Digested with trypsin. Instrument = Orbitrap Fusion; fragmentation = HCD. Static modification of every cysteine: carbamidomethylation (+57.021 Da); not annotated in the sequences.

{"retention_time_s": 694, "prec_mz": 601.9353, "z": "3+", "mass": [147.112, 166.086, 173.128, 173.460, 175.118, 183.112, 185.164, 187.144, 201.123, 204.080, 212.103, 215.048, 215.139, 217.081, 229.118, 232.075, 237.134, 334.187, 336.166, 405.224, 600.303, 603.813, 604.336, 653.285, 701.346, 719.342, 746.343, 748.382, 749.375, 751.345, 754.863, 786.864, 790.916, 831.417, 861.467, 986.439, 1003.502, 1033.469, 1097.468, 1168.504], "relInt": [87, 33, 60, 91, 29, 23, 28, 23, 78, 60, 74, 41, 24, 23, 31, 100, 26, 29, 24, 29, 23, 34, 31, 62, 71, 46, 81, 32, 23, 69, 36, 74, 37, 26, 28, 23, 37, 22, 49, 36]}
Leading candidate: ACAPVHAGFM(+15.99)GGGGNQEK
Probability correct: 0.90
Molecular formula: C74H114N24O25S2
Calculated monoisotopic mass: 1802.7828 Da
Precursor mass error: +0.7 ppm
Intensity explained: 44%
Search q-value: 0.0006
Precursor neutral mass: 1802.784 Da
Order taken from the database: A1-C2, P4-V5, G8-M10, G11-E17
Ion assignments: 147.112 [y1], 204.080 [a2], 232.075 [b2], 334.187 [internal PVH], 405.224 [internal APVH], 653.285 [y13^2], 719.342 [y15-64^2], 746.343 [y8], 751.345 [y15^2], 754.863 [y16-64^2], 786.864 [y16^2], 1033.469 [y11-64], 1097.468 [y11], 1168.504 [y12]